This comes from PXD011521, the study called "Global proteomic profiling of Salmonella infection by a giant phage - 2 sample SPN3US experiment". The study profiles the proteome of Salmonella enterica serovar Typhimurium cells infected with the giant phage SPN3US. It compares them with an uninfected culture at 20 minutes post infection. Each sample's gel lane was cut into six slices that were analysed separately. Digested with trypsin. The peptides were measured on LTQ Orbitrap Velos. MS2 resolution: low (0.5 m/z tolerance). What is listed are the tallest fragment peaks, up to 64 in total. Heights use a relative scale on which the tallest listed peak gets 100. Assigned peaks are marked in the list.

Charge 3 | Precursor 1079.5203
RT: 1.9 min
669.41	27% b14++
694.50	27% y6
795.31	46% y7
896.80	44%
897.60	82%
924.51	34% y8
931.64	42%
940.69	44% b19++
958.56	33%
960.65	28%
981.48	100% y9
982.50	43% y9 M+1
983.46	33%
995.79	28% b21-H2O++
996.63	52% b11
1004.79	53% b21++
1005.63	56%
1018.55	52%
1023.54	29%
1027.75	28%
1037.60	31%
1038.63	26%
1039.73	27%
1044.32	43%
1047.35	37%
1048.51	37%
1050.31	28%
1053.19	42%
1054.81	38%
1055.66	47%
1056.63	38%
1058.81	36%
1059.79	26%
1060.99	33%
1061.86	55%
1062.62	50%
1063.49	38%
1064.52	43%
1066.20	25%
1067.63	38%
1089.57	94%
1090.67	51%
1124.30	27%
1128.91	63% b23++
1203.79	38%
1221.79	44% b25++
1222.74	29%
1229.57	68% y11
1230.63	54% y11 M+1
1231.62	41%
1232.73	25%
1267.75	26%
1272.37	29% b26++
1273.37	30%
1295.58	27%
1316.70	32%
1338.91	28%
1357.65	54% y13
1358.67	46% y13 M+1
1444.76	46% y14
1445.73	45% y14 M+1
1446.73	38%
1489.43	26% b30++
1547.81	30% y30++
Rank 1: AAAGSHIMLGSQNVDLNLSGAFTGETSAEM[Oxidation]LK [tentative]; or AAAGSHIM[Oxidation]LGAQNVDLNLSGAFTGETSAEM[Oxidation]LK [speculative]
Another sequence also explains some of the peaks.
Measured neutral mass: 3235.539 Da